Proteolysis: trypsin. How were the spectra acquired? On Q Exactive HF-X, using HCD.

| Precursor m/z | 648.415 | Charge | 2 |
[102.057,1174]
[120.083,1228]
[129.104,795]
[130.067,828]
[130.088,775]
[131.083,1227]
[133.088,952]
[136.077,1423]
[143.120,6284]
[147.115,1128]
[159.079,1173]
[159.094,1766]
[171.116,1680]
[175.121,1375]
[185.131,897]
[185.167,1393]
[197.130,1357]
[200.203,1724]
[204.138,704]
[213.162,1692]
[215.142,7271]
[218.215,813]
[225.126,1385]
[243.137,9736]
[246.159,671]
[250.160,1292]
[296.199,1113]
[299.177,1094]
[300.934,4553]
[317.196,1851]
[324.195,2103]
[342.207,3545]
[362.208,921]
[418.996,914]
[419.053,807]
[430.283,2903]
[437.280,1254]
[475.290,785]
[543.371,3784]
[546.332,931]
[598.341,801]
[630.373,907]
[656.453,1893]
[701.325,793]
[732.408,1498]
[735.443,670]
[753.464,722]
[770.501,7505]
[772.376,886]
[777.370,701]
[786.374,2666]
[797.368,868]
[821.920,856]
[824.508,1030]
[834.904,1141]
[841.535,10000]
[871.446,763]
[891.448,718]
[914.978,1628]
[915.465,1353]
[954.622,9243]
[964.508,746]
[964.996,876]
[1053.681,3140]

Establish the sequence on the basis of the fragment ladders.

Neutral mass 1294.815 Da (precursor m/z 648.415, 2+).

The y ions, taken from the C-terminus, build up from water plus a proton (19.018):
y1 175.121: +156.103 = R
y2 246.159: +71.038 = A
y3 317.196: +71.037 = A
y4 430.283: +113.087 = L/I
y5 543.371: +113.088 = L/I
y6 656.453: +113.082 = L/I
y7 770.501: +114.048 = N
y8 841.535: +71.034 = A
y9 954.622: +113.087 = L/I
Last y ion to whole peptide (MH+): 341.20 = an unread stretch

We read the b series from the N-terminus, starting from a proton (1.007):
b2 243.137: +242.130 = a gap, perhaps E + L/I, or K + N
b3 342.207: +99.070 = V
b(n) 753.464: +411.257 = an unread stretch

Partial sequence: [242.130]VLANLLLAAR. Leu and Ile weigh the same, so both are written L.

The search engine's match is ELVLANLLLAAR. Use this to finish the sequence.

242.130: EL, 242.127 by calculation
Its calculated mass is 1294.797 Da, and the precursor gives 1294.815.

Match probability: 99%
Peak identities:
175.121 → y1
246.159 → y2
317.196 → y3
430.283 → y4
543.371 → y5
656.453 → y6
770.501 → y7
841.535 → y8
954.622 → y9
243.137 → b2
342.207 → b3
753.464 → b7
824.508 → y8-NH3
225.126 → b2-H2O
324.195 → b3-H2O
437.280 → b4-H2O
735.443 → b7-H2O
102.057 → a1
215.142 → a2
185.131 → LA internal
185.167 → LV-CO internal
213.162 → LV internal
299.177 → LAN internal